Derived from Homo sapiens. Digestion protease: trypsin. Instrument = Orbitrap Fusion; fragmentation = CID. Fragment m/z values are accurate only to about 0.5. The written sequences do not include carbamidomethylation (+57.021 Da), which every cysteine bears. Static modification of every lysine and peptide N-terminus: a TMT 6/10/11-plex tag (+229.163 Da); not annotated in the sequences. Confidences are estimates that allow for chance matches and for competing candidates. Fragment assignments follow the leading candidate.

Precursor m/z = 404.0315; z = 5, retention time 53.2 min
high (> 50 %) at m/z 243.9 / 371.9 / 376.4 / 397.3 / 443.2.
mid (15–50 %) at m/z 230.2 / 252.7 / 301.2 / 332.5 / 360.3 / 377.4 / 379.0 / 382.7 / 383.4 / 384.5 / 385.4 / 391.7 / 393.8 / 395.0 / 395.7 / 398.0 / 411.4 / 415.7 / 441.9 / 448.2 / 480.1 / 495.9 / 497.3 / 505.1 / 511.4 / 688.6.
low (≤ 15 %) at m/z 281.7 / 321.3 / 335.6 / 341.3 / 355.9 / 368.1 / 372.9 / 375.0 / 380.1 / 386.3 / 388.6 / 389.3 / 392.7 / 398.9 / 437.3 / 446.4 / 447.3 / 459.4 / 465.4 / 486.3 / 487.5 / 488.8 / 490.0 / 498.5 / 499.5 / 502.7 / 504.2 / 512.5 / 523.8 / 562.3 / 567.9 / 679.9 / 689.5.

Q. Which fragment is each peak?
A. 301.2 is b1, 376.4 is y1, 377.4 is y1 M+1, 397.3 is y8(3+), 443.2 is b6(2+) or y9(3+), 448.2 is b2, 486.3 is y2-18, 504.2 is y2, 505.1 is b11(3+), 511.4 is b7(2+), 562.3 is b3, 567.9 is b8(2+), 688.6 is b10(2+)

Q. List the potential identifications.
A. AFNQHGHLIQHQK
Match probability: 99%
Competing matches: none in contention